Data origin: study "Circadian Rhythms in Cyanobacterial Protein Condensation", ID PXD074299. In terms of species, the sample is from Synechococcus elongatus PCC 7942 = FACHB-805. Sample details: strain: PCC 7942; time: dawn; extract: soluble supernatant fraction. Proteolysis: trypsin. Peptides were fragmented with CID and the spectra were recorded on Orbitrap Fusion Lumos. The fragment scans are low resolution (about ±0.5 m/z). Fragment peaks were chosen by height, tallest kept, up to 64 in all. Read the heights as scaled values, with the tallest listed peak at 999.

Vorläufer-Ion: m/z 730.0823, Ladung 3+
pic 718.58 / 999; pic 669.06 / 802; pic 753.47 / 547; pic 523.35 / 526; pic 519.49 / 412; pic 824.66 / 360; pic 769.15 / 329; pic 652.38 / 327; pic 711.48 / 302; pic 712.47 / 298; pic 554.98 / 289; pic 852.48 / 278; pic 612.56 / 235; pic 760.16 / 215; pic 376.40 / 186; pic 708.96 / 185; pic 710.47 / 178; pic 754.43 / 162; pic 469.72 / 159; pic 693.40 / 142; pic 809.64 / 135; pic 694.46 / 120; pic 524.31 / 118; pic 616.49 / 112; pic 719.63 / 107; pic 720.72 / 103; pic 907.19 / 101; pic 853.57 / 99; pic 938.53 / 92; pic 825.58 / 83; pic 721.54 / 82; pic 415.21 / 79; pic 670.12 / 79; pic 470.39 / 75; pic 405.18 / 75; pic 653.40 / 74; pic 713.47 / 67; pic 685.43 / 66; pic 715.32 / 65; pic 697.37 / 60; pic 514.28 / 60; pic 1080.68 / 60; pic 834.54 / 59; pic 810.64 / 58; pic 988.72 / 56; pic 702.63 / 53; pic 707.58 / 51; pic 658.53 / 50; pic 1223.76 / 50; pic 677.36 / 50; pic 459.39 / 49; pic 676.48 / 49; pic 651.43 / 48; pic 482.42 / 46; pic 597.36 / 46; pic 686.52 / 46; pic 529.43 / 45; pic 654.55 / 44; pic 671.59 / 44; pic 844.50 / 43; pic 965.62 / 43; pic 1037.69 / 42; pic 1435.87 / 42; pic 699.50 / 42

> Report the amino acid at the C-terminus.
Lysine, symbol K.

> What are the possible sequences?
[+229.1629]-GAPAALVEVADLVTEM[+15.9949]K[+229.1629] (0.99)

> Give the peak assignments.
376.40: y1, 469.72: b8(2+), 519.49: b9(2+), 523.35: y2, 524.31: y2 iso1, 554.98: b10(2+), 597.36: b5, 612.56: b11(2+), 652.38: y3, 653.40: y3 iso1, 669.06: b12(2+), 693.40: b6-17, 710.47: b6, 718.58: b13(2+), 753.47: y4, 754.43: y4 iso1, 760.16: b14-18(2+), 769.15: b14(2+), 809.64: b7, 810.64: b7 iso1, 824.66: b15-18(2+), 834.54: y5-18, 852.48: y5, 853.57: y5 iso1, 907.19: b16(2+) or y15-18(2+), 938.53: b8, 965.62: y6, 1037.69: b9, 1080.68: y7, 1223.76: b11, 1435.87: b13